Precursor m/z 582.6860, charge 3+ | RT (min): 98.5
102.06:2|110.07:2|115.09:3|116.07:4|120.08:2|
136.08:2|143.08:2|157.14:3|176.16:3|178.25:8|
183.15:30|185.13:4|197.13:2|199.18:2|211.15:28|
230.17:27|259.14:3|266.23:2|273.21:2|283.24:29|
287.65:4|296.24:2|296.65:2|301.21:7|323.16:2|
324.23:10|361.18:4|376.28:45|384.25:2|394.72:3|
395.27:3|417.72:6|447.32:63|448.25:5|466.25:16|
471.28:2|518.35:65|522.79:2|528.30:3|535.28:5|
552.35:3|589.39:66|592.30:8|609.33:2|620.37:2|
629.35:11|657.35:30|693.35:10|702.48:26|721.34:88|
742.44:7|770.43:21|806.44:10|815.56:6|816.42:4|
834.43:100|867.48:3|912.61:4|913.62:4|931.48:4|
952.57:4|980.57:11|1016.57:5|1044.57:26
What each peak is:
102.06: immonium E
115.09: int. AA-CO
143.08: int. AA
157.14: int. LA-CO
183.15: int. LP-CO
185.13: int. LA
211.15: int. LP
230.17: tag ion
273.21: a1
301.21: b1
324.23: int. LPL
376.28: y1
384.25: b2-CH4SO
395.27: int. PLLA
447.32: y2
448.25: b2
471.28: b3-CH4SO
518.35: y3
528.30: b4-CH4SO
535.28: b3
589.39: y4
592.30: b4
657.35: b5-CH4SO
693.35: a5
702.48: y5
721.34: b5
770.43: b6-CH4SO
806.44: a6
815.56: y6
816.42: b6-H2O
834.43: b6
867.48: b7-CH4SO
912.61: y7
913.62: y7 M+1
931.48: b7
980.57: b8-CH4SO
1016.57: a8
1044.57: b8
Putative IDs:
1. [TMT6plex]-AM[Oxidation]SGELPLLAAAK[TMT6plex] (99%)
Calculated mass: 1745.0163 Da
Error: +11.4 ppm
Measured neutral mass: 1745.036 Da
Stretches of unproven order: none

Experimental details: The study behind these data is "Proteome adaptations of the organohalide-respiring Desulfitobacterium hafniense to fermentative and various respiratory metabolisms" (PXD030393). Species: Desulfitobacterium hafniense DCB-2. Experimental condition: strain: DCB-2; material: cells; extract: OFF-Gel peptide fraction; fraction: 05. Digested with trypsin. Recorded with HCD fragmentation (instrument: Orbitrap Fusion Lumos).